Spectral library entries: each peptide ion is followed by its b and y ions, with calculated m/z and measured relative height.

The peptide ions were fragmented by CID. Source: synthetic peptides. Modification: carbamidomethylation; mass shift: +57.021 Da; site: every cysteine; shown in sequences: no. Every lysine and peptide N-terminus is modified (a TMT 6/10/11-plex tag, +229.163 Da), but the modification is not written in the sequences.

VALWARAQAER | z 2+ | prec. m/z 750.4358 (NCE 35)
329.239   0.24 (b1)
375.199   0.04 (y3)
400.276   0.22 (b2)
401.220   0.02 (y7²⁺)
463.792   0.04 (b6²⁺)
494.260   0.02 (y8²⁺)
503.257   0.04 (y4)
513.360   0.27 (b3)
550.802   0.02 (y9²⁺)
563.340   0.09 (b8²⁺)
574.294   0.22 (y5)
586.320   0.07 (y10²⁺)
598.859   0.13 (b9²⁺)
663.380   0.82 (b10²⁺)
699.439   0.20 (b4)
730.395   0.04 (y6)
770.476   0.13 (b5)
801.433   0.07 (y7)
926.577   0.16 (b6)
987.512   0.09 (y8)
997.614   0.07 (b7)
1100.596   0.04 (y9)
1125.673   0.07 (b8)
1171.633   0.09 (y10)
1196.710   0.07 (b9)
1325.753   1.00 (b10)

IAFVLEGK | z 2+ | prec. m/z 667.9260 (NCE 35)
343.254   0.53 (b1)
376.276   0.33 (y1)
387.750   0.02 (y5²⁺)
414.291   0.41 (b2)
433.297   1.00 (y2)
561.360   0.72 (b3)
562.340   0.81 (y3)
660.428   0.65 (b4)
675.424   0.67 (y4)
773.512   0.44 (b5)
774.492   0.67 (y5)
902.555   0.62 (b6)
921.561   0.49 (y6)
959.576   0.18 (b7)
992.598   0.90 (y7)

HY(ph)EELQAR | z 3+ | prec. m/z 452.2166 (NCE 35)
175.119   0.11 (y1)
184.118   0.04 (b1²⁺)
187.611   0.03 (y3²⁺)
244.153   0.04 (y4²⁺)
246.156   0.21 (y2)
305.633   0.23 (b2²⁺)
367.229   0.42 (b1)
370.154   0.74 (b3²⁺)
373.196   0.08 (y6²⁺)
374.215   0.57 (y3)
434.676   1.00 (b4²⁺)
487.299   0.44 (y4)
491.218   0.25 (b5²⁺)
494.710   0.01 (y7²⁺)
555.247   0.14 (b6²⁺)
590.766   0.05 (b7²⁺)
610.259   0.06 (b2)
616.341   0.36 (y5)
739.301   0.05 (b3)
745.384   0.11 (y6)
868.344   0.09 (b4)
981.428   0.03 (b5)
988.414   0.02 (y7)

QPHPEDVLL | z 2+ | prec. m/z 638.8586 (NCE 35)
358.229   0.04 (b1)
409.722   0.05 (b5²⁺)
467.235   0.19 (b6²⁺)
516.769   0.65 (b7²⁺)
573.311   1.00 (b8²⁺)
588.324   0.01 (y5)
592.340   0.19 (b3)
685.377   0.08 (y6)
818.436   0.01 (b5)
919.488   0.02 (y8)
933.463   0.01 (b6)
1032.531   0.01 (b7)

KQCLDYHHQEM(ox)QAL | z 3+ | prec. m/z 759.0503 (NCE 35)
438.262   0.01 (b3²⁺)
478.233   0.01 (y4)
494.804   0.02 (b4²⁺)
552.318   0.42 (b5²⁺)
586.761   0.01 (y9²⁺)
587.428   0.03 (b1)
633.849   0.10 (b6²⁺)
700.817   0.06 (y11²⁺)
702.379   0.28 (b7²⁺)
715.487   1.00 (b2)
735.334   0.02 (y6)
770.908   0.14 (b8²⁺)
834.938   0.17 (b9²⁺)
872.393   0.06 (y7)
899.459   0.10 (b10²⁺)
972.977   0.07 (b11²⁺)
1009.452   0.01 (y8)
1037.006   0.01 (b12²⁺)
1103.628   0.04 (b5)
1172.515   0.05 (y9)
1266.692   0.01 (b6)
1403.751   0.01 (b7)

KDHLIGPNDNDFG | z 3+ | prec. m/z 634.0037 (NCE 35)
223.108   0.04 (y2)
351.731   0.06 (b2²⁺)
420.261   0.06 (b3²⁺)
476.803   0.14 (b4²⁺)
533.345   0.35 (b5²⁺)
561.855   0.14 (b6²⁺)
587.428   0.02 (b1)
599.778   0.43 (y11²⁺)
610.382   0.10 (b7²⁺)
667.403   0.08 (b8²⁺)
724.917   0.20 (b9²⁺)
781.938   0.12 (b10²⁺)
835.322   0.08 (y8)
839.514   1.00 (b3)

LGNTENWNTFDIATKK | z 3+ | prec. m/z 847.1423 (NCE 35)
343.254   0.06 (b1)
367.270   0.03 (y2²⁺)
376.276   0.19 (y1)
400.276   0.01 (b2)
417.794   0.09 (y3²⁺)
453.313   0.10 (y4²⁺)
509.855   1.00 (y5²⁺)
514.319   0.08 (b3)
567.368   0.04 (y6²⁺)
615.366   0.07 (b4)
640.903   0.09 (y7²⁺)
691.426   0.08 (y8²⁺)
733.534   0.14 (y2)
744.409   0.17 (b5)
748.448   0.13 (y9²⁺)
834.581   0.22 (y3)
858.452   0.13 (b6)
898.509   0.19 (y11²⁺)
905.618   0.26 (y4)
963.030   0.09 (y12²⁺)
1013.554   0.07 (y13²⁺)
1018.703   0.12 (y5)
1044.531   0.13 (b7)
1070.576   0.07 (y14²⁺)
1082.576   0.15 (b15²⁺)
1099.086   0.23 (y15²⁺)
1133.729   0.09 (y6)
1158.574   0.11 (b8)
1259.622   0.06 (b9)
1280.798   0.04 (y7)
1381.846   0.04 (y8)
1406.690   0.02 (b10)
1495.888   0.04 (y9)
1521.717   0.30 (b11)
1634.801   0.04 (b12)
1705.838   0.02 (b13)
1806.886   0.01 (b14)

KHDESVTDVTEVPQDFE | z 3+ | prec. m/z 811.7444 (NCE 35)
587.428   0.02 (b1)
635.267   0.49 (y5)
685.869   0.05 (b8²⁺)
734.336   0.06 (y6)
735.404   0.11 (b9²⁺)
785.927   0.03 (b10²⁺)
850.449   0.22 (b11²⁺)
899.983   1.00 (b12²⁺)
964.426   0.03 (y8)
1012.539   0.05 (b14²⁺)
1070.052   0.09 (b15²⁺)

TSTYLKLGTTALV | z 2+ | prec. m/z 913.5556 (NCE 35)
331.218   0.02 (b1)
418.250   0.01 (b2)
519.298   0.03 (b3)
576.855   0.15 (b6²⁺)
633.397   0.14 (b7²⁺)
654.410   0.01 (y10²⁺)
661.908   0.11 (b8²⁺)
682.361   0.05 (b4)
712.432   0.20 (b9²⁺)
762.956   0.31 (b10²⁺)
795.445   0.07 (b5)
798.474   1.00 (b11²⁺)
855.016   0.96 (b12²⁺)
1031.666   0.06 (y8)
1144.750   0.04 (y9)
1152.703   0.06 (b6)
1265.787   0.04 (b7)
1307.814   0.03 (y10)
1322.808   0.01 (b8)
1408.861   0.02 (y11)
1423.856   0.01 (b9)
1495.893   0.03 (y12)

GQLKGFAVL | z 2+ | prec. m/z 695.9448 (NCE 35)
287.192   0.02 (b1)
415.250   0.04 (b2)
443.300   0.10 (b4²⁺)
471.810   0.07 (b5²⁺)
528.334   0.02 (b3)
545.345   0.45 (b6²⁺)
580.863   1.00 (b7²⁺)
630.397   0.92 (b8²⁺)
863.555   0.04 (y6)
885.592   0.02 (b4)
976.639   0.03 (y7)
1104.698   0.02 (y8)
1160.719   0.01 (b7)

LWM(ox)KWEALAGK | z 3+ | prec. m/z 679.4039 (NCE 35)
343.254   0.28 (b1)
344.731   0.02 (y5²⁺)
376.276   0.11 (y1)
433.297   0.89 (y2)
502.292   0.04 (y7²⁺)
504.334   0.92 (y3)
517.317   0.18 (b4²⁺)
529.334   0.12 (b2)
610.357   0.36 (b5²⁺)
617.418   0.49 (y4)
674.878   0.02 (b6²⁺)
688.456   0.70 (y5)
710.397   0.75 (b7²⁺)
754.439   0.17 (y9²⁺)
766.939   1.00 (b8²⁺)
802.457   0.88 (b9²⁺)
817.498   0.19 (y6)
830.968   0.11 (b10²⁺)
847.479   0.53 (y10²⁺)
1003.577   0.10 (y7)

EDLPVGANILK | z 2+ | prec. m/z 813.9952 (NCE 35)
359.213   0.08 (b1)
376.276   0.19 (y1)
474.240   1.00 (b2)
489.360   0.14 (y2)
587.324   0.46 (b3)
602.444   0.06 (y3)
684.377   0.05 (b4)
716.487   0.10 (y4)
783.445   0.15 (b5)
787.524   0.06 (y5)
840.466   0.06 (b6)
844.545   0.21 (y6)
911.504   0.07 (b7)
943.614   0.05 (y7)
1025.547   0.09 (b8)
1040.667   0.85 (y8)
1138.631   0.09 (b9)
1153.751   0.57 (y9)
1251.715   0.15 (b10)
1268.778   0.09 (y10)

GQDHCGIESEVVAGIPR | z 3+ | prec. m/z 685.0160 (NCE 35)
272.172   0.24 (y2)
334.172   0.08 (b4²⁺)
356.229   0.02 (y7²⁺)
385.256   0.12 (y3)
414.187   0.27 (b5²⁺)
415.250   0.06 (b2)
420.751   0.05 (y8²⁺)
442.277   1.00 (y4)
464.267   0.06 (y9²⁺)
499.240   0.73 (b7²⁺)
513.314   0.65 (y5)
528.788   0.02 (y10²⁺)
530.277   0.23 (b3)
563.761   0.77 (b8²⁺)
585.330   0.08 (y11²⁺)
607.277   0.32 (b9²⁺)
612.383   0.62 (y6)
613.841   0.21 (y12²⁺)
667.336   0.77 (b4)
671.798   0.70 (b10²⁺)
693.856   0.05 (y13²⁺)
711.451   0.44 (y7)
721.333   0.95 (b11²⁺)
762.385   0.09 (y14²⁺)
770.867   0.50 (b12²⁺)
806.385   0.73 (b13²⁺)
819.899   0.03 (y15²⁺)
827.367   0.14 (b5)
834.896   0.50 (b14²⁺)
840.494   0.27 (y8)
883.928   0.05 (y16²⁺)
891.438   0.42 (b15²⁺)
927.526   0.55 (y9)
939.964   0.15 (b16²⁺)
997.472   0.05 (b7)
1056.568   0.42 (y10)
1126.515   0.03 (b8)
1169.652   0.05 (y11)
1213.547   0.15 (b9)
1226.674   0.20 (y12)
1386.705   0.03 (y13)